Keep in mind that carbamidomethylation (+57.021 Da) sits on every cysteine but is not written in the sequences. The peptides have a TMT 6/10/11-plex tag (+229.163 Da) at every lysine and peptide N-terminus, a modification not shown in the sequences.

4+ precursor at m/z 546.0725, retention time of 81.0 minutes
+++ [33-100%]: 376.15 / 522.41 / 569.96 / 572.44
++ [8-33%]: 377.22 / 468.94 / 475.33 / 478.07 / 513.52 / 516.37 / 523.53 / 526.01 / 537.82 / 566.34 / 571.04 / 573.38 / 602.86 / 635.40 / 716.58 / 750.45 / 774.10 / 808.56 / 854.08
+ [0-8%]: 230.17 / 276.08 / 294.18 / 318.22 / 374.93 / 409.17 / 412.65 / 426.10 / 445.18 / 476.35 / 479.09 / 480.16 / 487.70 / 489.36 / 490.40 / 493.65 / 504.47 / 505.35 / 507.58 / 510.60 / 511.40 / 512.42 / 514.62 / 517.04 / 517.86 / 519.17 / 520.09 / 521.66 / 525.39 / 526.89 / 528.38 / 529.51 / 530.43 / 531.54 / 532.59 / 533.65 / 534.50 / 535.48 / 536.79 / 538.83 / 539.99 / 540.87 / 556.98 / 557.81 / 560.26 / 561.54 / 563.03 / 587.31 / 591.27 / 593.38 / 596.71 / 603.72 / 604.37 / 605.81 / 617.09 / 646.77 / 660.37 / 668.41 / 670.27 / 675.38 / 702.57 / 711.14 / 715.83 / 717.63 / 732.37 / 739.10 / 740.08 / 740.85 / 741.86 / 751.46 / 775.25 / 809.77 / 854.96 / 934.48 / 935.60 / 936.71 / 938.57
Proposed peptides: {"KQPTPQPPVDCVK": "99%"}
PTMs: only the fixed ones
Calculated mass: 2180.2596 Da
Matched intensity: 39%
Backbone bonds with an ion: 5 of 12
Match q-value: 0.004
Protein: Loricrin (LORICRIN, P23490)
Protein positions: 6-18
Measured neutral mass: 2180.261 Da
Stretches of unproven order: K1-Q6, P7-V9
Peak annotations: b6^2+ 569.96; y1 376.15; y7^2+ 522.41; b9^2+ 716.58; b10^2+ 774.10; y2 475.33; b11^2+ 854.08; y7-H2O^2+ 513.52; y1 13C 377.22; y3 635.40; y4 750.45; y2 13C 476.35; y4 13C 751.46

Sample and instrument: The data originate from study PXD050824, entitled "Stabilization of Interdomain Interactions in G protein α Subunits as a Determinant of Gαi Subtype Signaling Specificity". Source organism: Homo sapiens. Peptides were produced with trypsin as the protease. Mass spectrometer: Orbitrap Fusion. Fragmentation method: CID. Fragments were measured at unit resolution, so match them within 0.5 m/z.